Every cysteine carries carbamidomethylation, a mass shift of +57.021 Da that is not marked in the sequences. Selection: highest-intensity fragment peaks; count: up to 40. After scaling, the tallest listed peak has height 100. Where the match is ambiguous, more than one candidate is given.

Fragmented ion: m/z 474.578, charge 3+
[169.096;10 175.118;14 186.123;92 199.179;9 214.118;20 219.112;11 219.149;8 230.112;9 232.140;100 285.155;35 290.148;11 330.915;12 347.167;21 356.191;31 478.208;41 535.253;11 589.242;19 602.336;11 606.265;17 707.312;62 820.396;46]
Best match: NVAAFVLTQMDGR
How sure: near certain
Modifications: none; Molecular formula: C61H100N18O19S; Protein's organism: Pseudomonas aeruginosa; Observed mass: 1420.712 Da; Residues whose order the peaks leave open: N1-V2, F5-V6
What each peak is: 175.12 [y1], 186.12 [a2], 214.12 [b2], 219.11 [internal-AF], 230.11 [internal-TQ], 232.14 [y2], 285.16 [b3], 290.15 [internal-AAF], 347.17 [y3], 356.19 [b4], 478.21 [y4], 589.24 [y5-NH3], 606.27 [y5], 707.31 [y6], 820.40 [y7]

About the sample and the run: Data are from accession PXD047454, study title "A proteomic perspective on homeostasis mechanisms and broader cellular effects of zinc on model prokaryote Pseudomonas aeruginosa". Sample source (organism): Pseudomonas aeruginosa PAO1. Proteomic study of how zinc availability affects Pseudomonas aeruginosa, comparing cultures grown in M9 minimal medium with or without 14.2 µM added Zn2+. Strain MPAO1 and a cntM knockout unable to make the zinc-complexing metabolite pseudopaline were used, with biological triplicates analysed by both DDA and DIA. Recorded for this sample: material: cells; medium: M9 minimal medium; time: 16 h (mid-log phase). Protease: trypsin. Which instrument? Q Exactive.